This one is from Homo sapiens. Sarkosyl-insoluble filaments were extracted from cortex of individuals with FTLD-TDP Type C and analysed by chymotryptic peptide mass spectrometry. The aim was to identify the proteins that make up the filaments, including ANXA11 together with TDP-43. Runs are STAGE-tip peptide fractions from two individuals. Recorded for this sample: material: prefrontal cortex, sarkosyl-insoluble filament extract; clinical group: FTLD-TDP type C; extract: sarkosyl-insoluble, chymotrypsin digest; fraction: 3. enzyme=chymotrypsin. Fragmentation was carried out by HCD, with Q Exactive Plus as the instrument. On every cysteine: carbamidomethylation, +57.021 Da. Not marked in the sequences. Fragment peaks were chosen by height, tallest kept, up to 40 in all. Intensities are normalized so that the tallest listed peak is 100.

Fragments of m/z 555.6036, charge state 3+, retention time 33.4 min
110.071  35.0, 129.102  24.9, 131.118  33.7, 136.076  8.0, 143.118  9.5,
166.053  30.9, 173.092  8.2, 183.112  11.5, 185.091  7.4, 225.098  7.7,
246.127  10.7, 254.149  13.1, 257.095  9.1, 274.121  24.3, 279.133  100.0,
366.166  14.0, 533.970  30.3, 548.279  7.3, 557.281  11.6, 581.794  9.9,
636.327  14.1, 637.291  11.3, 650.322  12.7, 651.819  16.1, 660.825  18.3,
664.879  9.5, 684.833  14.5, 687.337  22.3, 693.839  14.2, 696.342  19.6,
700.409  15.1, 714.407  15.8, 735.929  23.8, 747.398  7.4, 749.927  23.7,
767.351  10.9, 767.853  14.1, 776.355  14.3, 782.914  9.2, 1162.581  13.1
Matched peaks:
110.071 imm H
136.076 imm Y
185.091 int(SP)
225.098 int(HS)
246.127 a2
274.121 b2
279.133 y2
366.166 y3
581.794 b10²⁺
650.322 b11²⁺
651.819 y11-H2O²⁺
660.825 y11²⁺
684.833 b12-H2O²⁺
687.337 y12-H2O²⁺
693.839 b12²⁺
696.342 y12²⁺
767.351 y13-H2O²⁺
767.853 y13-NH3²⁺
776.355 y13²⁺
1162.581 b10
Putative peptide: LCAPNRHLAEHSPY (high, 90%)
Formula: C72H109N23O21S | Calculated mass: 1663.7889 Da | Share of listed intensity explained: 55% | Protein match: Heat shock protein 75 kDa, mitochondrial (TRAP1, Q12931) | Organism: Homo sapiens | Observed mass: 1663.789 Da